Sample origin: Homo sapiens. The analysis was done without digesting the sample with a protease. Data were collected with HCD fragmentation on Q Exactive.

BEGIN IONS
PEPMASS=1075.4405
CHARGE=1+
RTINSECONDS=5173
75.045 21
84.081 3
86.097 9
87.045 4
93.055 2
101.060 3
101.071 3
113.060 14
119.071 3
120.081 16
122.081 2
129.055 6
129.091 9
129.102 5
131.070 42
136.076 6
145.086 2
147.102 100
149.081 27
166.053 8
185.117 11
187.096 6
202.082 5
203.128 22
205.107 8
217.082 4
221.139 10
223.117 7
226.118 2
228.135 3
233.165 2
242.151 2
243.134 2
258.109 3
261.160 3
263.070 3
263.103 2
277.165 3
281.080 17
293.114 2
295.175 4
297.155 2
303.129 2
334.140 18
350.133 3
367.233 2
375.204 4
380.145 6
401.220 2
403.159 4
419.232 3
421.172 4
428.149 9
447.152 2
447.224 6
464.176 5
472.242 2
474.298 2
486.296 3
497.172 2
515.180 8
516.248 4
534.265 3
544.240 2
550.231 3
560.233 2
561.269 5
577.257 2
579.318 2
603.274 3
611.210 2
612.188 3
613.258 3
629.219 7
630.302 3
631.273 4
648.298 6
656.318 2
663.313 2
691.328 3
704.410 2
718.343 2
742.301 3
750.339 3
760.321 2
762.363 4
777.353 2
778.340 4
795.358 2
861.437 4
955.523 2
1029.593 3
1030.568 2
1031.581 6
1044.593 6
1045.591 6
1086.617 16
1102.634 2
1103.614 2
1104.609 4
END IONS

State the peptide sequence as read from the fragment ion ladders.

For the precursor at m/z 1075.4405 in charge state 1+, the neutral mass is 1074.433 Da.

Stepping through the y ions from the C-terminus, beginning from water plus a proton (19.018):
y1 166.053: +147.035 = M(+15.99)
y2 281.080: +115.027 = D
y3 428.149: +147.069 = F
y4 515.180: +87.031 = S
y5 629.219: +114.039 = N
y6 742.301: +113.082 = L/I
Remaining mass between the last y ion and MH+: 333.14 = a gap (could be F + W, in either order)

The b ladder begins at 1.007 (a proton) and is read from the N-terminus:
b(n) 334.140: +333.133 = a gap (could be F + W, or M(+15.99) + W, in either order)
b(n) 447.224: +113.084 = L/I
b(n) 561.269: +114.045 = N
b(n) 648.298: +87.029 = S
Last b ion to MH+ minus water: 409.13 = residues not identified by this step

Reading, N- to C-terminus: [333.133]LNSFDM(ox) (unresolved stretches are given as masses). Read L as L or I.

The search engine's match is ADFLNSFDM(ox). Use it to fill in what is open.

The gap of 333.133 is ADF, calculated 333.132.
Calculated mass 1074.433 Da; observed 1074.433 Da.

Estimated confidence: almost certain
Fragment ions: 166.053 -> y1; 281.080 -> y2; 428.149 -> y3; 515.180 -> y4; 629.219 -> y5; 742.301 -> y6; 334.140 -> b3; 447.224 -> b4; 561.269 -> b5; 648.298 -> b6; 217.082 -> y2-CH4SO; 263.070 -> y2-H2O; 497.172 -> y4-H2O; 611.210 -> y5-H2O; 544.240 -> b5-NH3; 631.273 -> b6-NH3; 777.353 -> b7-H2O; 778.340 -> b7-NH3; 419.232 -> a4; 350.133 -> int(SFD); 375.204 -> int(FLN); 464.176 -> int(NSFD); 86.097 -> imm(L/I); 120.081 -> imm(F)